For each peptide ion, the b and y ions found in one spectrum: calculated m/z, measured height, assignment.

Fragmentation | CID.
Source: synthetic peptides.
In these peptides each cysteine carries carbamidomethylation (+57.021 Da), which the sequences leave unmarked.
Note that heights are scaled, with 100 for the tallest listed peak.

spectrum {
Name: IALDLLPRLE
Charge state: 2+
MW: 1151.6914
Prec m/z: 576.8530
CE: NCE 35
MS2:
1. 185.128,7 (b2)
2. 298.213,5 (b3)
3. 370.737,1 (y6^2)
4. 413.239,23 (b4)
5. 417.246,1 (y3)
6. 484.792,22 (y8^2)
7. 503.326,3 (b9^2)
8. 514.298,100 (y4)
9. 520.311,2 (y9^2)
10. 526.324,36 (b5)
11. 627.382,58 (y5)
12. 639.408,54 (b6)
13. 740.466,21 (y6)
14. 855.493,25 (y7)
15. 968.578,29 (y8)
16. 1039.615,3 (y9)
}

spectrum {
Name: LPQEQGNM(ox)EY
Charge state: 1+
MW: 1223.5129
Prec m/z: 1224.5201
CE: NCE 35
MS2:
1. 458.159,5 (y3)
2. 468.245,8 (b4)
3. 572.202,3 (y4)
4. 596.304,57 (b5)
5. 629.224,4 (y5)
6. 653.325,17 (b6)
7. 757.282,28 (y6)
8. 767.368,35 (b7)
9. 886.325,19 (y7)
10. 914.404,23 (b8)
11. 1014.383,26 (y8)
12. 1043.446,100 (b9)
13. 1111.436,62 (y9)
}

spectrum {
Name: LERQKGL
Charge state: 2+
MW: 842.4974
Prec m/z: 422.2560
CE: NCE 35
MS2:
1. 132.102,4 (y1)
2. 189.123,22 (y2)
3. 243.134,14 (b2)
4. 301.193,35 (y5^2)
5. 317.218,6 (y3)
6. 328.198,45 (b5^2)
7. 356.709,50 (b6^2)
8. 365.714,100 (y6^2)
9. 399.235,38 (b3)
10. 445.277,3 (y4)
11. 527.294,15 (b4)
12. 601.378,27 (y5)
13. 655.389,53 (b5)
14. 712.410,6 (b6)
15. 730.421,14 (y6)
}

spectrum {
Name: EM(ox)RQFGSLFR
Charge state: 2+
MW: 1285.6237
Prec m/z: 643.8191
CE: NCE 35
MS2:
1. 322.187,2 (y2)
2. 383.171,1 (b6^2)
3. 426.687,1 (b7^2)
4. 433.186,3 (b3)
5. 435.271,1 (y3)
6. 483.229,1 (b8^2)
7. 505.780,4 (y8^2)
8. 522.303,2 (y4)
9. 556.763,2 (b9^2)
10. 561.245,1 (b4)
11. 579.325,100 (y5)
12. 708.313,2 (b5)
13. 726.393,5 (y6)
14. 854.452,6 (y7)
15. 965.451,2 (b8)
16. 1112.519,6 (b9)
}

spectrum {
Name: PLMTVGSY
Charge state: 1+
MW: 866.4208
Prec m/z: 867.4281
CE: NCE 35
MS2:
1. 269.113,6 (y2)
2. 326.135,8 (y3)
3. 342.185,25 (b3)
4. 425.203,77 (y4)
5. 443.232,56 (b4)
6. 526.251,38 (y5)
7. 542.301,100 (b5)
8. 599.322,38 (b6)
9. 657.291,38 (y6)
10. 686.354,65 (b7)
11. 770.375,6 (y7)
}

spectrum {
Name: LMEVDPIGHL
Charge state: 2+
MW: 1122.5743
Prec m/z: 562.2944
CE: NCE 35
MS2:
1. 245.132,32 (b2)
2. 269.161,5 (y2)
3. 326.182,15 (y3)
4. 374.174,24 (b3)
5. 439.266,5 (y4)
6. 440.232,6 (y8^2)
7. 473.243,23 (b4)
8. 496.747,9 (b9^2)
9. 505.752,13 (y9^2)
10. 536.319,43 (y5)
11. 588.270,15 (b5)
12. 651.346,49 (y6)
13. 685.323,3 (b6)
14. 750.414,34 (y7)
15. 798.407,7 (b7)
16. 855.428,2 (b8)
17. 879.457,100 (y8)
18. 992.487,4 (b9)
19. 1010.498,6 (y9)
}

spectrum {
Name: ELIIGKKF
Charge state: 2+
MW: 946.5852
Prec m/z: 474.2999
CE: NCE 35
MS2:
1. 166.086,32 (y1)
2. 243.134,54 (b2)
3. 294.181,34 (y2)
4. 296.694,5 (y5^2)
5. 327.713,2 (b6^2)
6. 353.237,27 (y6^2)
7. 356.218,35 (b3)
8. 391.760,50 (b7^2)
9. 409.779,37 (y7^2)
10. 422.276,7 (y3)
11. 479.298,36 (y4)
12. 526.324,3 (b5)
13. 592.382,100 (y5)
14. 654.419,16 (b6)
15. 705.466,71 (y6)
16. 782.513,51 (b7)
}

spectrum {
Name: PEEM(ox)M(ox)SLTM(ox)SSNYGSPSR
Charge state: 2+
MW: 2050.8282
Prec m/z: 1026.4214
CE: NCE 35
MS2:
1. 356.145,8 (b3)
2. 359.204,50 (y3)
3. 446.236,25 (y4)
4. 503.257,75 (y5)
5. 650.216,8 (b5)
6. 666.321,50 (y6)
7. 780.363,33 (y7)
8. 848.852,8 (y15^2)
9. 850.332,25 (b7)
10. 867.396,42 (y8)
11. 951.380,17 (b8)
12. 954.428,100 (y9)
13. 977.895,8 (y17^2)
14. 1098.415,8 (b9)
15. 1101.463,42 (y10)
16. 1185.447,17 (b10)
17. 1202.511,100 (y11)
18. 1315.595,25 (y12)
19. 1386.522,8 (b12)
20. 1402.627,33 (y13)
21. 1549.662,33 (y14)
22. 1693.639,17 (b15)
}

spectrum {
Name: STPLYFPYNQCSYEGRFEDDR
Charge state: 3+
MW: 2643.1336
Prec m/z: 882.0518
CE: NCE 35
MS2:
1. 562.287,10 (b5)
2. 709.356,5 (b6)
3. 968.400,86 (y15^2)
4. 969.472,14 (b8)
5. 1041.934,100 (y16^2)
6. 1123.466,52 (y17^2)
7. 1180.008,10 (y18^2)
8. 1228.534,33 (y19^2)
}

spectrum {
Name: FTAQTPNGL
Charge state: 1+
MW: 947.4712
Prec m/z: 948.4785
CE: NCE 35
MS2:
1. 303.166,1 (y3)
2. 400.219,100 (y4)
3. 448.219,4 (b4)
4. 501.267,59 (y5)
5. 549.267,57 (b5)
6. 629.325,17 (y6)
7. 646.320,1 (b6)
8. 700.362,24 (y7)
9. 760.362,10 (b7)
10. 801.410,2 (y8)
11. 817.384,13 (b8)
}

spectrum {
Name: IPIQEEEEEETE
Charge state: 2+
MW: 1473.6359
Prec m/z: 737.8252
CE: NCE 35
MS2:
1. 249.108,24 (y2)
2. 324.228,5 (b3)
3. 378.151,7 (y3)
4. 452.287,2 (b4)
5. 507.193,7 (y4)
6. 581.329,5 (b5)
7. 636.236,7 (y5)
8. 710.372,10 (b6)
9. 765.279,5 (y6)
10. 839.415,17 (b7)
11. 894.321,2 (y7)
12. 968.457,29 (b8)
13. 1097.500,37 (b9)
14. 1151.422,7 (y9)
15. 1226.542,100 (b10)
16. 1327.590,20 (b11)
}

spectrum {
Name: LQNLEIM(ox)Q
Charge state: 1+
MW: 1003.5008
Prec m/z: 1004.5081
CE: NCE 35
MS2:
1. 294.112,11 (y2)
2. 356.193,10 (b3)
3. 407.196,34 (y3)
4. 469.277,14 (b4)
5. 536.238,15 (y4)
6. 598.320,36 (b5)
7. 649.323,19 (y5)
8. 711.404,87 (b6)
9. 763.365,50 (y6)
10. 858.439,100 (b7)
11. 891.424,5 (y7)
}